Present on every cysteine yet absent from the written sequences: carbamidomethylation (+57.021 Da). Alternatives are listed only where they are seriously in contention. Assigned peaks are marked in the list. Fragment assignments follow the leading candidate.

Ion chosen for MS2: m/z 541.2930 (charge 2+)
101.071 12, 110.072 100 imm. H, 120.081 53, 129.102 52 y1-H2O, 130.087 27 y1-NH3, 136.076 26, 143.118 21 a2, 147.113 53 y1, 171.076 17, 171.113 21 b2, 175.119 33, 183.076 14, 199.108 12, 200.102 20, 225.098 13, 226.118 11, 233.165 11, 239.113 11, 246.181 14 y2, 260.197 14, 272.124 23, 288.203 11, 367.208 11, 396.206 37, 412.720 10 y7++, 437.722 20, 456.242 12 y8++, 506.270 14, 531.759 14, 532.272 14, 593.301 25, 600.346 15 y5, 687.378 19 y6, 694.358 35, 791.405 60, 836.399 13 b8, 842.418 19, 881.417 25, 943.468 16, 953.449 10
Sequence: GLSHSPWAVK, very high
Modifications: none; Calculated monoisotopic mass: 1080.5716 Da; Mass error: -0.2 ppm; Bonds covered: 6 of 9; Source protein: Lymphokine-activated killer T-cell-originated protein kinase (PBK, Q96KB5); Location: 55-64; Protein's organism: Homo sapiens; Observed mass: 1080.571 Da

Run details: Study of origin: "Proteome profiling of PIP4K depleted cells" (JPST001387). Material from Homo sapiens was analysed. Sample details: strain: U2OS; material: cells. Protein cleavage by trypsin. Instrument for these spectra: Q Exactive.